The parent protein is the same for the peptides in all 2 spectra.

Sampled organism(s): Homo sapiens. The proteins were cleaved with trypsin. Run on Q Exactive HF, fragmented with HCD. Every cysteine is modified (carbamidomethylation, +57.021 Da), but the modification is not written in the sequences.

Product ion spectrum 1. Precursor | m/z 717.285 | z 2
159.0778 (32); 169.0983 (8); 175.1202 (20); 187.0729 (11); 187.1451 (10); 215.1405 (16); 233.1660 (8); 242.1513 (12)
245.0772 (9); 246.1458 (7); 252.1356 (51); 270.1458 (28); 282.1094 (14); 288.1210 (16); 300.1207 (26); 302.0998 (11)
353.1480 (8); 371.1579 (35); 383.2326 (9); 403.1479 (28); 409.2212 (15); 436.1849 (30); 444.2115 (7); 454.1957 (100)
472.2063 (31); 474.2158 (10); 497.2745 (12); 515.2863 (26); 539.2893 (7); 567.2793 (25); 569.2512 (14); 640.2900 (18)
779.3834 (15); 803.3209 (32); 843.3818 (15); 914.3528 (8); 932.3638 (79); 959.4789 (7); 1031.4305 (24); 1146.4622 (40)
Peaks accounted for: y1 +R 175.1202, y3 +SF 409.2212, y4 +C 569.2512, y5 +A 640.2900, y6 +M[+31.9898] 803.3209, y7 +E 932.3638, y8 +V 1031.4305, y9 +D 1146.4622, b2 +TG 159.0778, b3 +E 288.1210, b4 +D 403.1479, y7-H2O 914.3528, internal-GED 302.0998
Proposed sequence: TGEDVEM[+31.9898]ACSFR [90%]

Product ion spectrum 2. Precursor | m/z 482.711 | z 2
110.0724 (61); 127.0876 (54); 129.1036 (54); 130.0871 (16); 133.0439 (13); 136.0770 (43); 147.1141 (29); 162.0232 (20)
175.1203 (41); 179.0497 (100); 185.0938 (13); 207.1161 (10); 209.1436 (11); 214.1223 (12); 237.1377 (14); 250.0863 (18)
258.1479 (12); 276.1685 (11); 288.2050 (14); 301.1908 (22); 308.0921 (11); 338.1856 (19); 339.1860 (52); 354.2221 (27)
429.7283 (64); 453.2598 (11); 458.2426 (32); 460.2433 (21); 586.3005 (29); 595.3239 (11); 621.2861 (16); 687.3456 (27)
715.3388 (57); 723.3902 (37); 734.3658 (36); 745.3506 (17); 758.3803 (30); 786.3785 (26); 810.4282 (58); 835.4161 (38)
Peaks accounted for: y1 +C 179.0497, y2 +A 250.0863, b4 458.2426, b5 +Q 586.3005, b6 +E 715.3388, b7 +A 786.3785, a6 687.3456, a7 758.3803, imm C(cam) 133.0439
Proposed sequence: RSVDQEAC [95%]

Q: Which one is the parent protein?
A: V-set and transmembrane domain-containing protein 2-like protein (VSTM2L, Q96N03).

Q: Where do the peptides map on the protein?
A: TGEDVEMACSFR (54-65), RSVDQEAC (195-202).

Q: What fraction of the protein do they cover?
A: Coverage: 20 of 204 residues, 10%.